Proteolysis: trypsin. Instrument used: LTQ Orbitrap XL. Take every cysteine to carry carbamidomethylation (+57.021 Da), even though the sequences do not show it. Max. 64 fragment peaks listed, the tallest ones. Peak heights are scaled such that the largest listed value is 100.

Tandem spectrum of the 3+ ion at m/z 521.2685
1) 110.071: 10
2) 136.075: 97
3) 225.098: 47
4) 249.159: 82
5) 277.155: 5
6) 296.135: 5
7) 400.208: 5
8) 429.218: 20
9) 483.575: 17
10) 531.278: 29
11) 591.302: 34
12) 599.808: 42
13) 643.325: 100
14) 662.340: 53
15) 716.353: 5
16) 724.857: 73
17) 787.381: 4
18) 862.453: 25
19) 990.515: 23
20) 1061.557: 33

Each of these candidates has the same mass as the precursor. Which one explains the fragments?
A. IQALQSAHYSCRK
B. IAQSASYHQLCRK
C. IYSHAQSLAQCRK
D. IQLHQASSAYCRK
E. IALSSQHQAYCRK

Candidate C. Series b and y, matched ions: 1 for A, 1 for B, 11 for C, 1 for D and 1 for E.

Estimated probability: 99%
Ions assigned: 110.071 [imm(H)] | 136.075 [imm(Y)] | 225.098 [SH internal] | 249.159 [a2] | 277.155 [b2] | 296.135 [SHA internal] | 400.208 [y10^3+] | 429.218 [y11^3+] | 483.575 [y12^3+] | 531.278 [y9^2+] | 591.302 [y4] | 599.808 [y10^2+] | 643.325 [y11^2+] | 662.340 [y5] | 716.353 [y12-17^2+] | 724.857 [y12^2+] | 787.381 [b7] | 862.453 [y7] | 990.515 [y8] | 1061.557 [y9]